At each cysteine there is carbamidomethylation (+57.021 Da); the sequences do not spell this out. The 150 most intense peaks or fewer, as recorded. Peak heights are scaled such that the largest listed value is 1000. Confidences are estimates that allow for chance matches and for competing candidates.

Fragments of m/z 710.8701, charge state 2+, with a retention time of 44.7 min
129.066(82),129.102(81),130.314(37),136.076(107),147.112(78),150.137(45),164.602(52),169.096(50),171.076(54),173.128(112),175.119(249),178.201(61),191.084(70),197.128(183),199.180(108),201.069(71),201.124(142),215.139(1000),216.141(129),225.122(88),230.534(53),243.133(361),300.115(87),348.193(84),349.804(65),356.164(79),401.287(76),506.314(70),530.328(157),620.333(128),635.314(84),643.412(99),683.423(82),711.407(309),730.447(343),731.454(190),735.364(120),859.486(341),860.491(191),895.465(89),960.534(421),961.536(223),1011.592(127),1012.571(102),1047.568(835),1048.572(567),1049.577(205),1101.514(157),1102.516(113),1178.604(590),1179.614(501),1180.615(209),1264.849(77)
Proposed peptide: EIMSTESLELLR
Estimated confidence: 0.99
Theoretical neutral mass: 1419.7279 Da
Matched intensity: 72%
Backbone bonds with an ion: 9 of 11
Protein: Poly(A) ribonuclease POP2 (POP2, P39008)
Protein's organism: Saccharomyces cerevisiae
Precursor neutral mass: 1419.726 Da
Order not fixed by the main ion series: E1-I2
Peak labels: 215.14: a2, 1047.57: y9, 1178.60: y10, 1048.57: y9 isotope, 1179.61: y10 isotope, 960.53: y8, 243.13: b2, 730.45: y6, 859.49: y7, 175.12: y1, 961.54: y8 isotope, 1180.62: y10 2nd isotope, 1049.58: y9 2nd isotope, 860.49: y7 isotope, 731.45: y6 isotope, 530.33: y4, 201.12: int. SL, 216.14: a2 isotope, 173.13: int. SL-CO, 643.41: y5, 225.12: b2-H2O, 356.16: b3-H2O, 401.29: y3

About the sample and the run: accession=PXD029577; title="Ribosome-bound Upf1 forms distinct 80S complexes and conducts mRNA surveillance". The sample material stems from Saccharomyces cerevisiae. The study asks when and how the nonsense-mediated mRNA decay factors Upf1, Upf2 and Upf3 associate with ribosomes in yeast. FLAG-tagged wild-type and mutant Upf proteins were immunopurified with their bound ribosomes, and the input and immunopurified ribosome fractions were analysed by mass spectrometry. Biological triplicates of each strain were measured in technical triplicate. The sample: method: Orbitrap Fusion Lumos, C-terminal FLAG tag dataset. Protease used: trypsin.